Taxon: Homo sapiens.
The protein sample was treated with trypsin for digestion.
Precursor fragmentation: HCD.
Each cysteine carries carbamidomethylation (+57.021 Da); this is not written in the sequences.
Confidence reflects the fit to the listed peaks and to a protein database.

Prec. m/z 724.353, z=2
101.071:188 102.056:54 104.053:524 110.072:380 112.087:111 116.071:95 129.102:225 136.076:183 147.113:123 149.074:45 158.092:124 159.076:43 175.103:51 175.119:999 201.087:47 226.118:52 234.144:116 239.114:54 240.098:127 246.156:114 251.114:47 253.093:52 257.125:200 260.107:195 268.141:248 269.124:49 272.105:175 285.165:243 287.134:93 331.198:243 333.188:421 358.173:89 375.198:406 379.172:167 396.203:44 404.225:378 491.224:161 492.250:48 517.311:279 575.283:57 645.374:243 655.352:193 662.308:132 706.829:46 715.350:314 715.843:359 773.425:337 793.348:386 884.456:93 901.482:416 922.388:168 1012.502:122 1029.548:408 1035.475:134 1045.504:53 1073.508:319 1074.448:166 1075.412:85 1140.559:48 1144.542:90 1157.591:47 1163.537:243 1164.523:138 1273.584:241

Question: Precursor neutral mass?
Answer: Neutral mass: 1446.691 Da; formula: (m/z − 1.00728) × 2.

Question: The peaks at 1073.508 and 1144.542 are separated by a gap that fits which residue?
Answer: Peak-to-peak difference 71.034; matches alanine (A), residue mass 71.037.

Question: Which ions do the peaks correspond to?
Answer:
y1 175.119
imm. M 104.053
y3 375.198
y7 793.348
parent-17^2 715.843
b9 1073.508
parent-18^2 715.350
b2-17 268.141
b2 285.165
y10 1163.537
b11 1273.584
b5 655.352
a1 101.071
y8 922.388
y9 1035.475
y6 662.308
y1-17 158.092
imm. R-17 112.087
y2-17 287.134
b10 1144.542
y3-17 358.173
y5 575.283
imm. E 102.056
a9 1045.504
int AE 201.087
b3-17 396.203
int SA 159.076

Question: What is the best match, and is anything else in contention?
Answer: QRQLEMSAEAER - 99%

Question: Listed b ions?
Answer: b2, b5, b9, b10 and b11.

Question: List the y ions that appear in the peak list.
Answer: y1, y3, y5, y6, y7, y8, y9 and y10.

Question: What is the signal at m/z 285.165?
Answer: You are looking at b2 at m/z 285.165, which corresponds to the first 2 residues (QR), charge 1+.